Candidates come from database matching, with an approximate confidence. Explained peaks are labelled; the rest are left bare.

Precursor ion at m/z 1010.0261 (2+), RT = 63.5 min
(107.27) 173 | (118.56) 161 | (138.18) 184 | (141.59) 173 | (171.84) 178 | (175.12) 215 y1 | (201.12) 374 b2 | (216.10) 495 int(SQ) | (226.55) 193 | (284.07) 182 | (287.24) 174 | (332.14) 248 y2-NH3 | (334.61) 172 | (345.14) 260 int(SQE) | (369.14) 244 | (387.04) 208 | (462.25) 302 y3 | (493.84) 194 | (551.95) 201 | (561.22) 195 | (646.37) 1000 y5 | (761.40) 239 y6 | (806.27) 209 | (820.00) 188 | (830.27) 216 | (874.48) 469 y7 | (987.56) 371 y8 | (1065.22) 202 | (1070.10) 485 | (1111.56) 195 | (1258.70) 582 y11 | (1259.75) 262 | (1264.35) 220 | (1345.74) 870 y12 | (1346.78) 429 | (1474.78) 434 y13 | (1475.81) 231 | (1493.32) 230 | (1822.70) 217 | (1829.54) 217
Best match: LSSQEESIGTLLDAIIC[Propionamide]R (75%)
Precursor neutral mass: 2018.038 Da

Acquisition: The material is from Homo sapiens. The peptides result from digestion with trypsin. Spectra from LTQ Orbitrap Velos, fragmentation method HCD.